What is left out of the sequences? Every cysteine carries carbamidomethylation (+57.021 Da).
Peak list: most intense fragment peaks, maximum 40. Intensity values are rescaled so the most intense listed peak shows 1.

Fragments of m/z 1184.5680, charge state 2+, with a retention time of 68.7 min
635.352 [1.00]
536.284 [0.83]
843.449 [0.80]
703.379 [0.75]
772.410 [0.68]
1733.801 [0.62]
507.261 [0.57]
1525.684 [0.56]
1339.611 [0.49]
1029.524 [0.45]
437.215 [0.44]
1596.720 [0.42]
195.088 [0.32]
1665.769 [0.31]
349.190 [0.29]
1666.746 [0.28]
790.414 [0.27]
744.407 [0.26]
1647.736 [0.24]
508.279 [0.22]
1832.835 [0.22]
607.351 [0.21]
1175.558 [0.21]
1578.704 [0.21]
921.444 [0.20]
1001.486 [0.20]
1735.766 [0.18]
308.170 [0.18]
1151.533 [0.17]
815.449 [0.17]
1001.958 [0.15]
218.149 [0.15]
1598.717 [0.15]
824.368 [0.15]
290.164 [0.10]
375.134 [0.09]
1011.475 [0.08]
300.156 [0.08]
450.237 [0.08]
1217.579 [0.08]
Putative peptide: HGLEVVHAWGMTEMSPVGTMAK (prob. 99%)
Formula: C103H162N28O30S3
Error: +1.7 ppm
Explained intensity: 86%
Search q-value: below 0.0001
Precursor neutral mass: 2367.121 Da
Stretches of unproven order: H1-G2, G10-M11, T12-E13, P16-V17, A21-K22
Fragment assignments: b2 at 195.09, y2 at 218.15, b3-H2O at 290.16, int GLE at 300.16, b3 at 308.17, y3 at 349.19, b4 at 437.22, y4 at 450.24, y5 at 507.26, b5 at 536.28, b6 at 635.35, y7 at 703.38, b7 at 772.41, y8 at 790.41, a8 at 815.45, b15-H2O^2+ at 824.37, b8 at 843.45, y9 at 921.44, b9 at 1029.52, y11 at 1151.53, p-H2O^2+ at 1175.56, b11 at 1217.58, y13 at 1339.61, y14 at 1525.68, b14 at 1578.70, y15 at 1596.72, b15-H2O at 1647.74, b15 at 1665.77, y16 at 1733.80, y17 at 1832.84

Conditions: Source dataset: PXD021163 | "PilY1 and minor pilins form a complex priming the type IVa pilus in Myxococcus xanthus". The material is from Myxococcus xanthus DK 1622. Recorded for this sample: strain: DK1622 derivative. Proteolytic enzyme: trypsin. Note that the instrument was Q Exactive.